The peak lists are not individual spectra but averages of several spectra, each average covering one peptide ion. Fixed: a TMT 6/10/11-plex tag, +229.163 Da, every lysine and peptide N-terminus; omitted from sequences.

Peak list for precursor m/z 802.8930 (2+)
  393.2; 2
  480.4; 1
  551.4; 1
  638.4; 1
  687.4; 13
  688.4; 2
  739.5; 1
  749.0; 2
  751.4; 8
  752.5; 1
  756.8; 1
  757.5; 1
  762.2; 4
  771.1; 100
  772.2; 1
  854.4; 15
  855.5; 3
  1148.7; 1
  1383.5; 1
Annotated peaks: 751.4 (y7); 551.4 (b3); 638.4 (b4); 739.5 (b5); 854.4 (b6); 752.5 (y7+i); 855.5 (b6+i)
Suggested sequence: YSASTN(deam)GM(ox)SALTR (90%)
PTMs: deamidation on N6 and oxidation on M8
Order not shown by the fragments: Y1-A3, G7-R13

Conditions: Sample from Zea mays. Method used for fragmentation: CID. Fragment tolerance: 0.5 m/z.